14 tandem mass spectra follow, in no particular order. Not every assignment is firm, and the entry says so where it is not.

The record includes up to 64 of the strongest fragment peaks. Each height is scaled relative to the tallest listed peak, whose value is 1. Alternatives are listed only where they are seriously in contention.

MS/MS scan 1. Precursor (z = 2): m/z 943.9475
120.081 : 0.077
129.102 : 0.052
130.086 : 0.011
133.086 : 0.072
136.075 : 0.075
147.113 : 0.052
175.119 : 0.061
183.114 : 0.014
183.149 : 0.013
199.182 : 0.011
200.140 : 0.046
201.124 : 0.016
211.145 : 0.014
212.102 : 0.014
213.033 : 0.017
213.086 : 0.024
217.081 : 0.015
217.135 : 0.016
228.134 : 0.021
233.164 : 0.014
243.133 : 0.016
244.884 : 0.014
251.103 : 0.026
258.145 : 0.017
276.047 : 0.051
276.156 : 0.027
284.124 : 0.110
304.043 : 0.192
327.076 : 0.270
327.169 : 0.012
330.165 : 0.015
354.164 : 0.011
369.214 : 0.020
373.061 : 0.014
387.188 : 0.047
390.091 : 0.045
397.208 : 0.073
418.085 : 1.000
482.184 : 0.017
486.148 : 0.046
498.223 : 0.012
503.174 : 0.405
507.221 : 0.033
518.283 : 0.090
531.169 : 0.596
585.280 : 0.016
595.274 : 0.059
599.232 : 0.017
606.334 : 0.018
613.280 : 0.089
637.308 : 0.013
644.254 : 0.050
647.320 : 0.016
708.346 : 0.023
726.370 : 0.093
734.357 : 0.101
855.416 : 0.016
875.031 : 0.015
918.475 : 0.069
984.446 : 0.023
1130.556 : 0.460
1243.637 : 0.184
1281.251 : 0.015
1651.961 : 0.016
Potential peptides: {"C[+39.9949]C[+57.0215]NLIIPDALSEIEEK": "high"}
Theoretical neutral mass: 1885.8802 Da; Mass error: +0.2 ppm; Matched intensity: 77%; Residues whose order the peaks leave open: C1-C2, P7-D8, A9-L10, I13-E14
Peak assignments:
y1	147.113
y2	276.156
y4	518.283
y5	647.320
y6	734.357
y8	918.475
y10	1130.556
y11	1243.637
b2	304.043
b3	418.085
b4	531.169
b5	644.254
y1-H2O	129.102
y1-NH3	130.086
y2-H2O	258.145
y3-H2O	387.188
a2	276.047
a3	390.091
a4	503.174
internal LS-H2O	183.114
internal IP-CO	183.149
internal NL-CO	200.140
internal LS	201.124
internal IP	211.145
internal PD	213.086
internal SE	217.081
internal NL	228.134
internal EI	243.133
internal PDA	284.124
internal LSE	330.165
internal IPDA	397.208
internal PDALSE	613.280

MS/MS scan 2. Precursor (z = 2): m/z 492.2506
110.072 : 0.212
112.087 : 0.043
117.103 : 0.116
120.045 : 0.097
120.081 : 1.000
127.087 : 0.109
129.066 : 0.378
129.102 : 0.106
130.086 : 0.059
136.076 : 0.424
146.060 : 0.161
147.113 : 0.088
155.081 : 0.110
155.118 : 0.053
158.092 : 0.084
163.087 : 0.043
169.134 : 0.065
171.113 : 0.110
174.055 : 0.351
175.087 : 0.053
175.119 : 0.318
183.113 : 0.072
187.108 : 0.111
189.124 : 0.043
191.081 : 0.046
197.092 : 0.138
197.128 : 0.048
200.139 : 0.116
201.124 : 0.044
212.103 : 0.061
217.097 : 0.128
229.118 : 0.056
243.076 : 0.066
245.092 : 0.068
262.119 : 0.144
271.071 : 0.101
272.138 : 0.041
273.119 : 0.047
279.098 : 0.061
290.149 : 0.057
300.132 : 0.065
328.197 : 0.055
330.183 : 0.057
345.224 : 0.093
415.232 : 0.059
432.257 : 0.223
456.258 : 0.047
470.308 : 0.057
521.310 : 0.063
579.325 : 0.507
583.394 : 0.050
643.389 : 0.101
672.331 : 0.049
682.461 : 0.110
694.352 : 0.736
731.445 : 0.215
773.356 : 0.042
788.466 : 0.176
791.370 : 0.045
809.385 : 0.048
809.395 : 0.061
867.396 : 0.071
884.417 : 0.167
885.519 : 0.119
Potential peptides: {"VW[+3.9949]DFSGLR": "high"}
Theoretical neutral mass: 982.4872 Da; Mass error: -0.6 ppm; Matched intensity: 40%; Residues whose order the peaks leave open: V1-W2, G6-L7
Peak assignments:
y1	175.119
y3	345.224
y4	432.257
y5	579.325
y6	694.352
b2	290.149
b7	809.385
y1-NH3	158.092
y3-NH3	328.197
y4-NH3	415.232
y7-NH3	867.396
b2-H2O	272.138
b7-H2O	791.370
internal GL	171.113
immonium R-NH3	112.087
immonium F	120.081

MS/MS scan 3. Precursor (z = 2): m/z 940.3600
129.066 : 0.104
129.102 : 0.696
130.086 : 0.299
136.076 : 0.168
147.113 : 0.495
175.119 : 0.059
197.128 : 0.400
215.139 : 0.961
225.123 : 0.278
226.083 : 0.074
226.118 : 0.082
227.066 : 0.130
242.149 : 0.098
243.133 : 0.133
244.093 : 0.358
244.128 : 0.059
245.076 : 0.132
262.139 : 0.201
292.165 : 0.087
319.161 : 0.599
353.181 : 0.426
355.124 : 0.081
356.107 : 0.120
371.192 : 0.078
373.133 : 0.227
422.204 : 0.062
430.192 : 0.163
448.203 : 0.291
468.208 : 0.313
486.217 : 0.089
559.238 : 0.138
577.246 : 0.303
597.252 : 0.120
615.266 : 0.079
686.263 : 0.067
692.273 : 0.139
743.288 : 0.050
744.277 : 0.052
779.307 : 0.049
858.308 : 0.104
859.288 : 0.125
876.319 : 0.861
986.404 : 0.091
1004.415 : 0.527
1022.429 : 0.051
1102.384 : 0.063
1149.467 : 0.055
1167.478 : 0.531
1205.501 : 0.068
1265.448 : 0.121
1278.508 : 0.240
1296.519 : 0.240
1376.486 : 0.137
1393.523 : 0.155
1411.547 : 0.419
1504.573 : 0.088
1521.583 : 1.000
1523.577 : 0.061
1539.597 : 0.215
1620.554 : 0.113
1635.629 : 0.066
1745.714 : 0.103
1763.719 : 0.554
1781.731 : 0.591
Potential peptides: {"EIQDEYKDS[+79.9663]DEEGDK": "high"}
Theoretical neutral mass: 1878.7044 Da; Mass error: +0.5 ppm; Matched intensity: 71%; Residues whose order the peaks leave open: E1-I2, K7-S9
Peak assignments:
y1	147.113
y2	262.139
y3	319.161
y4	448.203
y5	577.246
y6	692.273
y9	1102.384
y10	1265.448
b2	243.133
b3	371.192
b4	486.217
b5	615.266
y1-H2O	129.102
y1-NH3	130.086
y2-H2O	244.128
y4-H2O	430.192
y5-H2O	559.238
y8-H3PO4	876.319
y10-H3PO4	1167.478
y11-H3PO4	1296.519
y11-H2O	1376.486
y12-H3PO4	1411.547
y13-H3PO4	1539.597
y13-NH3	1620.554
b2-H2O	225.123
b3-H2O	353.181
b4-H2O	468.208
b5-H2O	597.252
b8-NH3	1004.415
b10-H3PO4	1205.501
b14-H3PO4	1635.629
b14-H2O 2+	858.308
a2	215.139
internal DE-H2O	227.066
internal IQ	242.149
internal QD	244.093
internal DE	245.076
internal YK	292.165
internal QDE-H2O	355.124
internal QDE	373.133
immonium Y	136.076

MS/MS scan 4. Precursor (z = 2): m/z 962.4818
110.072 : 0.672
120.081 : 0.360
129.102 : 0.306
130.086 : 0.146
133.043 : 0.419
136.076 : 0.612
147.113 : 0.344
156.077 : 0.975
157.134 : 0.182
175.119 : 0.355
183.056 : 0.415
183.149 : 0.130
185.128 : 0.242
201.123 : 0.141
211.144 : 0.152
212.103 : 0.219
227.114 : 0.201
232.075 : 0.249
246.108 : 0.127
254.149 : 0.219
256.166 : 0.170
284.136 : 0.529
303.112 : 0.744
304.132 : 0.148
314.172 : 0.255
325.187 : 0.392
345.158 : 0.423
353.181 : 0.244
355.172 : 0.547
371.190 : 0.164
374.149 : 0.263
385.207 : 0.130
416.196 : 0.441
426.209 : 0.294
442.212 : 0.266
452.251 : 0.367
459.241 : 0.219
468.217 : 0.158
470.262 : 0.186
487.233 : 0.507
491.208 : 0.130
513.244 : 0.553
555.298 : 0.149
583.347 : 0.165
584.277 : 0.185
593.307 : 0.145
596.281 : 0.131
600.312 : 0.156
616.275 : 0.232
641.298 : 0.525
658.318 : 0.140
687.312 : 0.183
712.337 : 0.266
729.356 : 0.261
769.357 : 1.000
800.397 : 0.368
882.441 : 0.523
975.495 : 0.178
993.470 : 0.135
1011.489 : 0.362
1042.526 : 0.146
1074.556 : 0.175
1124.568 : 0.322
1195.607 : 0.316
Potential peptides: {"LAC[+57.0215]AALEALELGAGASAAGAH": "very high"}
Theoretical neutral mass: 1922.9520 Da; Mass error: -1.5 ppm; Matched intensity: 65%; Residues whose order the peaks leave open: L1-A2
Peak assignments:
y1	156.077
y2	227.114
y3	284.136
y4	355.172
y5	426.209
y6	513.244
y7	584.277
y8	641.298
y9	712.337
y10	769.357
y11	882.441
y12	1011.489
y13	1124.568
y14	1195.607
b2	185.128
b3	345.158
b4	416.196
b5	487.233
b6	600.312
b7	729.356
b8	800.397
b10	1042.526
y12-H2O	993.470
a2	157.134
a5	459.241
internal AC[+57.0215]	232.075
internal AAL	256.166
internal AC[+57.0215]A	303.112
internal ALE	314.172
internal ELGA	371.190
internal AC[+57.0215]AA	374.149
internal AALE	385.207
immonium H	110.072
immonium C(cam)	133.043

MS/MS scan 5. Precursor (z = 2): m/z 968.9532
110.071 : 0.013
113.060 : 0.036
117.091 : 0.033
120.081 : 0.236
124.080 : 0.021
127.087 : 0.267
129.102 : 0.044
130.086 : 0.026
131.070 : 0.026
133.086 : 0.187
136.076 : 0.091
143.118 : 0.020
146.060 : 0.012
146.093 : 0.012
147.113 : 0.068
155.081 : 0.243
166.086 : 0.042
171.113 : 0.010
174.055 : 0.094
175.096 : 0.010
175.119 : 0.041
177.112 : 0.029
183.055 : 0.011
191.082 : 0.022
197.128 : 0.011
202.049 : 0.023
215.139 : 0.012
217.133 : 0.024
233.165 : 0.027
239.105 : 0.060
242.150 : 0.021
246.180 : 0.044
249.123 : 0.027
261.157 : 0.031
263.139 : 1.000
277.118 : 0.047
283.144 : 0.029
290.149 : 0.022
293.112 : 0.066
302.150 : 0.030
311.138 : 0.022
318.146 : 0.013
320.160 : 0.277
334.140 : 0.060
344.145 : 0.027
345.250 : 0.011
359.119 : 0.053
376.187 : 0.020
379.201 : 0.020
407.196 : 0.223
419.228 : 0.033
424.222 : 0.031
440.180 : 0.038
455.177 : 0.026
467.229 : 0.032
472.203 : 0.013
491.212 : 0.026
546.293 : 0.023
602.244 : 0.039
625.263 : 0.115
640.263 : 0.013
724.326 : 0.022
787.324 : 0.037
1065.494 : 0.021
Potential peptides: {"FEGIQDDLFYEIFGPF": "high"}
Theoretical neutral mass: 1935.8931 Da; Mass error: -0.6 ppm; Matched intensity: 67%; Residues whose order the peaks leave open: F1-E2, I4-F9, Y10-I12
Peak assignments:
y1	166.086
y2	263.139
y3	320.160
y4	467.229
b2	277.118
b3	334.140
b9	1065.494
y3-H2O	302.150
b7-H2O	787.324
a2	249.123
internal GP-CO	127.087
internal GI-CO	143.118
internal GP	155.081
internal GI	171.113
internal LF-CO	233.165
internal IQ	242.150
internal LF	261.157
internal FY-CO	283.144
internal YE	293.112
internal FY	311.138
internal DDL	344.145
internal QDD	359.119
internal DLF	376.187
internal LFY	424.222
internal FYE	440.180
internal IQDD	472.203
internal DDLF	491.212
immonium F	120.081
immonium Y	136.076

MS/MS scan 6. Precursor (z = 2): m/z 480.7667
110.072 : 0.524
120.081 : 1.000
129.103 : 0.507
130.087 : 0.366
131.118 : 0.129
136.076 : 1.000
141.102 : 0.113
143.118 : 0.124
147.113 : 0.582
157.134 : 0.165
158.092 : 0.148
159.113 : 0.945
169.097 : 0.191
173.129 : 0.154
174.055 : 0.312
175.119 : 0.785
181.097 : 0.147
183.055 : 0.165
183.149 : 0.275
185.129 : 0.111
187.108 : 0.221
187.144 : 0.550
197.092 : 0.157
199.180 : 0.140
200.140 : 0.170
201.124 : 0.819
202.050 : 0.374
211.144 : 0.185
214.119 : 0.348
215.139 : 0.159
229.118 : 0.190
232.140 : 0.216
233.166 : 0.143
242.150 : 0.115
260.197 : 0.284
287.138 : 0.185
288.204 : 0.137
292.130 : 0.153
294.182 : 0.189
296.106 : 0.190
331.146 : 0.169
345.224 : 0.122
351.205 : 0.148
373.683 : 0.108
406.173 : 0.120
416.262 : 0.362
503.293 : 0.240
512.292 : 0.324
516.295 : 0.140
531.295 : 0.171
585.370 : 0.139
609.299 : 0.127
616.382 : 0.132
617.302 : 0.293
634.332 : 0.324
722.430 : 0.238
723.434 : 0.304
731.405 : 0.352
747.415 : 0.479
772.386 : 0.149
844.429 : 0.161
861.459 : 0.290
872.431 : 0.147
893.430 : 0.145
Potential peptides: {"VNLW[+31.9898]AIGR": "high"}
Theoretical neutral mass: 959.5189 Da; Mass error: -0.0 ppm; Matched intensity: 21%; Residues whose order the peaks leave open: none
Peak assignments:
y1	175.119
y2	232.140
y3	345.224
y4	416.262
y5	634.332
y6	747.415
y7	861.459
b2	214.119
y1-NH3	158.092
y5-NH3	617.302
y7-NH3	844.429
b2-NH3	197.092
internal AIG	242.150

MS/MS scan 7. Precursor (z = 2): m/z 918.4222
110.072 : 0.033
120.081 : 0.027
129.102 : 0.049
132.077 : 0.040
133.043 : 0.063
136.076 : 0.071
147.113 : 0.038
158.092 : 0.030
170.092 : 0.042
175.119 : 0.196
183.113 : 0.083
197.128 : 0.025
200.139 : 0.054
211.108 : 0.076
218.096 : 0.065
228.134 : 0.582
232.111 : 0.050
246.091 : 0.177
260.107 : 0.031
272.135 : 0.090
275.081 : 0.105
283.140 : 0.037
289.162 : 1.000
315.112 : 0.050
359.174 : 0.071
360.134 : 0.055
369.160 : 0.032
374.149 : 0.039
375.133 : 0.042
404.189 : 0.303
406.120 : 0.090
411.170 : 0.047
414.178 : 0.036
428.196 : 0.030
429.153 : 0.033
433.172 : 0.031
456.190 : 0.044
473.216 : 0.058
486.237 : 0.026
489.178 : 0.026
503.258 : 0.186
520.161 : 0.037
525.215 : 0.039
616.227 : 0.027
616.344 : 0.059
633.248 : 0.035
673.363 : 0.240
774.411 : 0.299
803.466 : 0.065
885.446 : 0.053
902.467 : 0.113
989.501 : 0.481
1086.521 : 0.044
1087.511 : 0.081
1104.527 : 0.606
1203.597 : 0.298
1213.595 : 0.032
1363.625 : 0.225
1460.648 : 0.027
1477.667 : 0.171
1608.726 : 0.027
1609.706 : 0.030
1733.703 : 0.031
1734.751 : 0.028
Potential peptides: {"INMNC[+57.0215]VN[+0.9840]SQTGLVDNR": "very high"}
Theoretical neutral mass: 1834.8302 Da; Mass error: -0.2 ppm; Matched intensity: 85%; Residues whose order the peaks leave open: I1-N2
Peak assignments:
y1	175.119
y2	289.162
y3	404.189
y4	503.258
y5	616.344
y6	673.363
y7	774.411
y8	902.467
y9	989.501
y10	1104.527
y11	1203.597
y12	1363.625
y13	1477.667
b2	228.134
b3	359.174
b4	473.216
b5	633.248
y1-NH3	158.092
y2-NH3	272.135
y8-NH3	885.446
y10-H2O	1086.521
y13-NH3	1460.648
b2-NH3	211.108
b4-NH3	456.190
b5-NH3	616.227
a2	200.139
internal NM-CO	218.096
internal C[+57.0215]V-CO	232.111
internal NM	246.091
internal C[+57.0215]V	260.107
internal NC[+57.0215]	275.081
internal NMN	360.134
internal NC[+57.0215]V	374.149
internal C[+57.0215]VN[+0.9840]	375.133
internal MNC[+57.0215]	406.120
internal NC[+57.0215]VN[+0.9840]	489.178
internal NMNC[+57.0215]	520.161
immonium C(cam)	133.043

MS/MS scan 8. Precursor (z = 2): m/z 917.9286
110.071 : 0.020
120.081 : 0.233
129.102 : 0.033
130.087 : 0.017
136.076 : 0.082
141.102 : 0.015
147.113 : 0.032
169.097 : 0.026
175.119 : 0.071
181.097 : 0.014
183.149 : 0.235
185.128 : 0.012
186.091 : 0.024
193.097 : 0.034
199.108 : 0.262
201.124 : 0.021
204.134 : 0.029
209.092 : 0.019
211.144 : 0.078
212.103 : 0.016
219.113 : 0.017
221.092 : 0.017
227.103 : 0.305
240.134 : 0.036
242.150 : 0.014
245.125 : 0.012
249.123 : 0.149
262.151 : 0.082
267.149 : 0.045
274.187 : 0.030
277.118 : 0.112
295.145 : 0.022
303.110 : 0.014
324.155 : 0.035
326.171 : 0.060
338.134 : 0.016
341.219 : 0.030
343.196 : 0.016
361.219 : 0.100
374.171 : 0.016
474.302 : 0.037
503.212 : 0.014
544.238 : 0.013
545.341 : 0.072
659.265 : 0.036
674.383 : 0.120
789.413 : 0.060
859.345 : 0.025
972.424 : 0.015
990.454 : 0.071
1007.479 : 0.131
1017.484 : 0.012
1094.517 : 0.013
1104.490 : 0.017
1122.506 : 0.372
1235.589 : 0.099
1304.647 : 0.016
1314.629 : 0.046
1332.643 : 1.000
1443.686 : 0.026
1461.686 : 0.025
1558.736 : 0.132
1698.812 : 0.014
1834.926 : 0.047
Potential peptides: {"FEPEPIDW[+31.9898]DEAIVSR": "high"}
Theoretical neutral mass: 1833.8421 Da; Mass error: +0.3 ppm; Matched intensity: 84%; Residues whose order the peaks leave open: F1-E2
Peak assignments:
y1	175.119
y2	262.151
y3	361.219
y4	474.302
y5	545.341
y6	674.383
y7	789.413
y8	1007.479
y9	1122.506
y10	1235.589
y11	1332.643
y12	1461.686
y13	1558.736
b2	277.118
b3	374.171
b4	503.212
y2-NH3	245.125
y8-NH3	990.454
y9-H2O	1104.490
y11-H2O	1314.629
y12-H2O	1443.686
a2	249.123
internal PI-CO	183.149
internal AI	185.128
internal EP-CO	199.108
internal EP-H2O	209.092
internal PI	211.144
internal EP	227.103
internal PEP	324.155
internal PID	326.171
internal PIDW[+31.9898]	544.238
internal PIDW[+31.9898]D	659.265
immonium F	120.081

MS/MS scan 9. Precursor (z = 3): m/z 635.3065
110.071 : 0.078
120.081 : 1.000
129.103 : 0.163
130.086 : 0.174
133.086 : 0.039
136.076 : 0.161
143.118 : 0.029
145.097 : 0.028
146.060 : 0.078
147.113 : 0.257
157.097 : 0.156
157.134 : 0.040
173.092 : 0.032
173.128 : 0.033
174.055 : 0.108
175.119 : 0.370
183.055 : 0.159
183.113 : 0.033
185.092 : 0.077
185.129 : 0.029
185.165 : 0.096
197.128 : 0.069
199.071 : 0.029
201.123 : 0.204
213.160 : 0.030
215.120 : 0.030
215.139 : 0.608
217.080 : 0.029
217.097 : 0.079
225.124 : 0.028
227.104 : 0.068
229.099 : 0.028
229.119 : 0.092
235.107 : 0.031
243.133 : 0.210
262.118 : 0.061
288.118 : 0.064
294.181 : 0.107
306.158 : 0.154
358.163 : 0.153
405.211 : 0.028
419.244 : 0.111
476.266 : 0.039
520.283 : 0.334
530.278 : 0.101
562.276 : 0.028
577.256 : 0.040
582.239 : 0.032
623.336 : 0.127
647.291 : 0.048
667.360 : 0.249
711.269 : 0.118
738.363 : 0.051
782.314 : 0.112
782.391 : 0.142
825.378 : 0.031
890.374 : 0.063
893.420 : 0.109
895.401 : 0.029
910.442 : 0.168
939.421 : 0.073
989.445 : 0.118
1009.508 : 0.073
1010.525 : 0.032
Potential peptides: {"LEDLSEAIVQDFTLMR with an aluminium ion in place of three protons (+23.958 Da); the site is not settled": "high"}
Peak assignments:
y1	175.119
y2	306.158
y3	419.244
y4	520.283
y5	667.360
y6	782.391
y7	910.442
y8	1009.508
b2	243.133
b3	358.163
b6	711.269
b7	782.314
b8	895.401
y7-NH3	893.420
b2-H2O	225.124
a2	215.139
internal AI-CO	157.134
internal LS-CO	173.128
internal LS-H2O	183.113
internal AI	185.129
internal IV-CO	185.165
internal LS	201.123
internal IV	213.160
internal DL	229.119
immonium F	120.081

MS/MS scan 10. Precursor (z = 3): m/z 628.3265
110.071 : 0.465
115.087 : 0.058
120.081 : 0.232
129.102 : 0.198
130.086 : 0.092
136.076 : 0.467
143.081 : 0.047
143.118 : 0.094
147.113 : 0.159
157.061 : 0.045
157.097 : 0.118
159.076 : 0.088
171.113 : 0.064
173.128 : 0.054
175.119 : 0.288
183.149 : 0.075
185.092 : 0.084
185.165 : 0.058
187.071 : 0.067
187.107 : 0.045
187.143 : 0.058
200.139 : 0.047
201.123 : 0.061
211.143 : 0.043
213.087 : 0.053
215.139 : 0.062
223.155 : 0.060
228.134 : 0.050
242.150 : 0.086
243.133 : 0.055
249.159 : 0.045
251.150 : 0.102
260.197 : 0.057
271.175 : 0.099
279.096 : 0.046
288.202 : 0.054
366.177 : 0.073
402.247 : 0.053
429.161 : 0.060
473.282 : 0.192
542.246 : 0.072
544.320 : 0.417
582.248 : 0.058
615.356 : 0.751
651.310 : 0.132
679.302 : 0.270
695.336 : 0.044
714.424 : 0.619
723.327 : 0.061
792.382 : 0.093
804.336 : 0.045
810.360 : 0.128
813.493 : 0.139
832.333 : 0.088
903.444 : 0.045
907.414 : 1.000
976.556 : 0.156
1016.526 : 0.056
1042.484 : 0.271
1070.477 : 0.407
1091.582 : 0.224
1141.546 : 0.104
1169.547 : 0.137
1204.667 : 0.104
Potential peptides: {"PSDELHLDYVVAAANLR": "very high"}
Theoretical neutral mass: 1881.9585 Da; Mass error: -0.4 ppm; Matched intensity: 80%; Source protein: E1 ubiquitin-activating enzyme (LOC118269427, A0A2H1X2R9); Location: 744-760; Residues whose order the peaks leave open: P1-S2, D3-E4
Peak assignments:
y1	175.119
y2	288.202
y3	402.247
y4	473.282
y5	544.320
y6	615.356
y7	714.424
y8	813.493
y9	976.556
y10	1091.582
y11	1204.667
b2	185.092
b4	429.161
b5	542.246
b6	679.302
b7	792.382
b8	907.414
b9	1070.477
b10	1169.547
y2-NH3	271.175
a2	157.097
a6	651.310
a9	1042.484
a10	1141.546
internal AA-CO	115.087
internal AA	143.081
internal VA-CO	143.118
internal VA	171.113
internal NL-CO	200.139
internal EL-CO	215.139
internal LH-CO	223.155
internal NL	228.134
internal VAA	242.150
internal EL	243.133
internal LH	251.150
internal DY	279.096
internal HLD	366.177
immonium H	110.071
immonium Y	136.076

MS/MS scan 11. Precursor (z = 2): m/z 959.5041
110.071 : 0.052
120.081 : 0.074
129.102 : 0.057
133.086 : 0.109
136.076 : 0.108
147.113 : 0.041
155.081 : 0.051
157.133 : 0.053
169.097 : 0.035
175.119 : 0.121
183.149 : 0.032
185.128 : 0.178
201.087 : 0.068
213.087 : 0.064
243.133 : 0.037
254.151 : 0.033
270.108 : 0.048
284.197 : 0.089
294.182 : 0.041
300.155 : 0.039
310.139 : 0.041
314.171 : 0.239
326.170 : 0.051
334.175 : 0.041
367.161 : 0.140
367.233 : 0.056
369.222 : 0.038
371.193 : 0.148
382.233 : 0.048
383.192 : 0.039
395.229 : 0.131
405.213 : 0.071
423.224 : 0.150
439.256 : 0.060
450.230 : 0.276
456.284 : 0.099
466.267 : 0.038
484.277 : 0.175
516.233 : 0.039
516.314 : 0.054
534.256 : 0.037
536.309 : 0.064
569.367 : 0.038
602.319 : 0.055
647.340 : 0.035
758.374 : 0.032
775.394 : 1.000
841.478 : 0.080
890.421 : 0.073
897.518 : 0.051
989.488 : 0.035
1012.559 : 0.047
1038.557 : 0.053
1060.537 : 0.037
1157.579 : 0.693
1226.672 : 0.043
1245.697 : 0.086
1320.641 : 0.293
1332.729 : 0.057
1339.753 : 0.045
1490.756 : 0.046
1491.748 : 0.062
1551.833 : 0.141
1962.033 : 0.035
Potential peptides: {"PGPDPDLTLDQVTISPPR": "moderate"}
Peak assignments:
y1	175.119
y3	369.222
y8	897.518
y11	1226.672
y12	1339.753
y14	1551.833
b2	155.081
b4	367.161

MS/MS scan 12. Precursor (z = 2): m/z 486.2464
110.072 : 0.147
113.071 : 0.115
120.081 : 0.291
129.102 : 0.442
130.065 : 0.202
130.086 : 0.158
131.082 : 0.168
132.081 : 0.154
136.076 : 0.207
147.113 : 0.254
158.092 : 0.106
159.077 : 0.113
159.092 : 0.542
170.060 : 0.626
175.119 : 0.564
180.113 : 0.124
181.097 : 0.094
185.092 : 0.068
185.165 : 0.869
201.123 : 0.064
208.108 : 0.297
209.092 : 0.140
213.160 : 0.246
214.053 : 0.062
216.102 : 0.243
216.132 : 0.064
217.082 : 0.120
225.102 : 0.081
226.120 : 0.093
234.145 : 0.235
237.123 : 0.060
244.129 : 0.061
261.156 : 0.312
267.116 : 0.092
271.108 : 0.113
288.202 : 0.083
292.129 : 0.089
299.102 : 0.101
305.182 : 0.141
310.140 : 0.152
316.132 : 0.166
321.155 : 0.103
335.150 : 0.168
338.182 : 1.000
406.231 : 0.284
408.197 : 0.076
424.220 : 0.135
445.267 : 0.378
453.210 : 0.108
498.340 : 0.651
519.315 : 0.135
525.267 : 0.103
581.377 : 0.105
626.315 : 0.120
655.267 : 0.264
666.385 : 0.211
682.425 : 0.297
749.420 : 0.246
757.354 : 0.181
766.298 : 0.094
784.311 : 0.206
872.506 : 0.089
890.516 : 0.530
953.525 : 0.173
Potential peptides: {"GTM[+15.9949]FITASK": "high"}
Theoretical neutral mass: 970.4794 Da; Mass error: -1.2 ppm; Matched intensity: 20%; Residues whose order the peaks leave open: G1-T2
Peak assignments:
y1	147.113
y2	234.145
y3	305.182
y4	406.231
y5	519.315
y6	666.385
b2	159.077
y1-H2O	129.102
y1-NH3	130.086
y2-H2O	216.132
y7-CH4SO	749.420
a2	131.082
immonium F	120.081

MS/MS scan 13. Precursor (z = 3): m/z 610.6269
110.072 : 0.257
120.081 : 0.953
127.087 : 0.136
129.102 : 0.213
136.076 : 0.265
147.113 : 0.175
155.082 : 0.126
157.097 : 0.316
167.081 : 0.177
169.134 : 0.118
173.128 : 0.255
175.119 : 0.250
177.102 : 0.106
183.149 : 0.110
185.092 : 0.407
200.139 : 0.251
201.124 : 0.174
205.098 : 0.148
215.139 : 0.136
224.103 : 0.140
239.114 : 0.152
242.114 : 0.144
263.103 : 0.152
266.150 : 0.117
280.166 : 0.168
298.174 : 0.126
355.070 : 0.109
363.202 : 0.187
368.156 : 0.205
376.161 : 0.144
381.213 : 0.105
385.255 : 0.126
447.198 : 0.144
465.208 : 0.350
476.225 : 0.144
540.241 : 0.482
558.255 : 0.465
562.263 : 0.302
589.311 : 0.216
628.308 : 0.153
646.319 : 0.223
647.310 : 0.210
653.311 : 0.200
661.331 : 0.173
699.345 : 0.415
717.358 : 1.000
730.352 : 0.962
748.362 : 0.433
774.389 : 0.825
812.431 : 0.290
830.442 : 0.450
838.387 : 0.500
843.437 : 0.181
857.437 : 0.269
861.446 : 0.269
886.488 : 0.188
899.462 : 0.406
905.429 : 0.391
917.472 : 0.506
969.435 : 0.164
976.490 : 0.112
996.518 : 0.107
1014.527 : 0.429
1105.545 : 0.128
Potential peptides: {"HTEPPVSLMGQLM[+15.9949]W[+31.9898]R": "high"}
Theoretical neutral mass: 1828.8600 Da; Mass error: -0.6 ppm; Matched intensity: 38%; Residues whose order the peaks leave open: H1-T2, G10-Q11, L12-W14
Peak assignments:
y1	175.119
y4	653.311
y6	838.387
y7	969.435
b2	239.114
b3	368.156
b4	465.208
b5	562.263
b6	661.331
b7	748.362
b8	861.446
y2-NH3	376.161
y3-CH4SO	476.225
y4-CH4SO	589.311
y6-CH4SO	774.389
y7-CH4SO	905.429
y9-CH4SO	1105.545
b4-H2O	447.198
b4-H2O 2+	224.103
b7-H2O	730.352
b8-H2O	843.437
internal PPVS	381.213
immonium H	110.072

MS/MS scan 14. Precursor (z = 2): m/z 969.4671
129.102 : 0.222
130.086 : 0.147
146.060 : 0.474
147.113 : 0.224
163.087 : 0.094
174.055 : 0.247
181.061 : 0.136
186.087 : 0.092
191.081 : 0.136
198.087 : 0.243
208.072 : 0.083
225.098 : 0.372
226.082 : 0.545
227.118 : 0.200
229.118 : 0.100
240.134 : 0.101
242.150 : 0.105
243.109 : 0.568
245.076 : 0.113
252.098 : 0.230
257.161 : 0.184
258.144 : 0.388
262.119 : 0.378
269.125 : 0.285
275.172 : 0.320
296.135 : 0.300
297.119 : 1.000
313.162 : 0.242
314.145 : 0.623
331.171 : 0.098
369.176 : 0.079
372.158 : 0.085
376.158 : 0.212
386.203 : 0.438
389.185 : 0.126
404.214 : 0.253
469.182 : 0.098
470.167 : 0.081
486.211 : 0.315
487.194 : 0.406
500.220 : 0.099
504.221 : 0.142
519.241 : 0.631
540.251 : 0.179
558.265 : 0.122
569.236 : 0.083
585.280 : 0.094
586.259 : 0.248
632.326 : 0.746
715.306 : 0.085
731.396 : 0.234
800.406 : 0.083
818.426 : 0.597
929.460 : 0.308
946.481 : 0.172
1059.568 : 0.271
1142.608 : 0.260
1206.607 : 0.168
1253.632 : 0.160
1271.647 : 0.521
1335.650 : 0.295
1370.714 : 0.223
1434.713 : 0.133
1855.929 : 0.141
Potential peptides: {"QNAW[+3.9949]VEM[+15.9949]LQSVLDEQK": "high"}
Theoretical neutral mass: 1936.9200 Da; Mass error: -0.2 ppm; Matched intensity: 76%; Residues whose order the peaks leave open: Q1-N2
Peak assignments:
y1	147.113
y2	275.172
y3	404.214
y4	519.241
y5	632.326
y6	731.396
y7	818.426
y8	946.481
y9	1059.568
y10	1206.607
y11	1335.650
y12	1434.713
b2	243.109
b3	314.145
b4	504.221
y1-H2O	129.102
y1-NH3	130.086
y2-H2O	257.161
y2-NH3	258.144
y3-H2O	386.203
y8-NH3	929.460
y10-CH4SO	1142.608
y11-CH4SO	1271.647
y12-CH4SO	1370.714
b2-H2O	225.098
b2-NH3	226.082
b3-H2O	296.135
b3-NH3	297.119
b4-H2O	486.211
b4-NH3	487.194
b5-H2O	585.280
b5-NH3	586.259
b6-NH3	715.306
internal NA	186.087
internal VE	229.118
internal LQ	242.150
internal DE	245.076
internal AW[+3.9949]	262.119
internal M[+15.9949]LQ	389.185

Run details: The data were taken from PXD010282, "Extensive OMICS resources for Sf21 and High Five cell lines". Species listed for the study: Spodoptera frugiperda and Trichoplusia ni. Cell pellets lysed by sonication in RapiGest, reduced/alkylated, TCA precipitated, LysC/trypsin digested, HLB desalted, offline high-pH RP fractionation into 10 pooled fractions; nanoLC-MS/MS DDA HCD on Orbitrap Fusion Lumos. The peptides come from proteins digested with trypsin. Multiply charged fragments may be listed at their singly charged m/z, since the data were charge-deconvoluted.